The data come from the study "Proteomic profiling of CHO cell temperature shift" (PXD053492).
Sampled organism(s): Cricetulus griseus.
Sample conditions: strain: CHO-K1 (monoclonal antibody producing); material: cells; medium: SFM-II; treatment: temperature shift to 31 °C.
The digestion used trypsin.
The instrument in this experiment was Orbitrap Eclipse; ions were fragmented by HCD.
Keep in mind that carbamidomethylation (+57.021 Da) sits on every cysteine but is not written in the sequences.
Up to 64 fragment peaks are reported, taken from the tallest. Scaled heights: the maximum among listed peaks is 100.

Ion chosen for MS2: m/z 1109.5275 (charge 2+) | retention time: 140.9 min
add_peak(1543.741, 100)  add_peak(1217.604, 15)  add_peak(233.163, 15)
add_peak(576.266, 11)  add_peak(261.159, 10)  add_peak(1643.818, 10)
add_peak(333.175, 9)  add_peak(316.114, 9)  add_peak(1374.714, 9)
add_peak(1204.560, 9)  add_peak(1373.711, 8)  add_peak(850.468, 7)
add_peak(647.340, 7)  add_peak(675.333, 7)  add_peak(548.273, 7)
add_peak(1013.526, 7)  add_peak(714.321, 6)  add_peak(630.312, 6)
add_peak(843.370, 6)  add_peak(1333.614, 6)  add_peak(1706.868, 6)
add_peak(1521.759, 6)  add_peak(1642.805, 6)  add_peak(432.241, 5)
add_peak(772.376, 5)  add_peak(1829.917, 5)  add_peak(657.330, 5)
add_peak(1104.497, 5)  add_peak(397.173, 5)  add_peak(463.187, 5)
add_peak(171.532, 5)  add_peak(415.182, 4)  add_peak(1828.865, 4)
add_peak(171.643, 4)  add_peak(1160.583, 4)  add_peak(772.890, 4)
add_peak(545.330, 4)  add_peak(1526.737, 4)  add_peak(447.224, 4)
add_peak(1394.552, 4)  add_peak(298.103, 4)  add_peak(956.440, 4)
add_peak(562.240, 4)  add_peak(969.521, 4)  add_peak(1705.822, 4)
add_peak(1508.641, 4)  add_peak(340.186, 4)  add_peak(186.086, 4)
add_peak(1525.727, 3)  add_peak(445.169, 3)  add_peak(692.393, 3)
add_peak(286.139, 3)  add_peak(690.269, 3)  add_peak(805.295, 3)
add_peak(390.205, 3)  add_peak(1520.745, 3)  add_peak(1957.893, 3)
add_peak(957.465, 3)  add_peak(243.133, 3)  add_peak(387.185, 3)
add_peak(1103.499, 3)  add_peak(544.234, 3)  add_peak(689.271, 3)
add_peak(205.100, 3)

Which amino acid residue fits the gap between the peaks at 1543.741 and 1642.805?
The gap comes to 99.064. The residue that fits is valine (V), residue mass 99.068.

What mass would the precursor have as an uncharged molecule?
By the relation M = (m/z − 1.00728) × 2, M is 2217.040 Da.

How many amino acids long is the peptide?
19 amino acid residues.

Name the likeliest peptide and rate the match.
FLEGEVPLETFLESFSSMR - probable

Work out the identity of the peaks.
1543.74 is y13; 233.16 is a2; 576.27 is b5; 261.16 is b2; 1643.82 is y14 isotope; 316.11 is internal-EGE; 1204.56 is y10; 647.34 is a6; 675.33 is b6; 548.27 is a5; 714.32 is y6; 843.37 is y7; 1333.61 is y11; 1642.81 is y14; 772.38 is b7; 657.33 is b6-H2O; 415.18 is internal-EGEV; 1828.87 is y16; 1526.74 is y13-NH3; 447.22 is b4; 298.10 is internal-EGE-H2O; 956.44 is y8; 340.19 is internal-PLE; 1525.73 is y13-H2O; 286.14 is internal-GEV; 390.21 is b3; 1957.89 is y17; 243.13 is internal-LE; 1103.50 is y9
Probable co-eluting peptide: MTEAQEDGQSTSELIGQFGVGFYSAFLVADK, charge 3, m/z 1109.18; its peaks: 333.18 is y3; 432.24 is y4; 545.33 is y5; 690.27 is b6; 692.39 is y6; 805.30 is b7; 850.47 is y8; 1013.53 is y9; 1373.71 is y13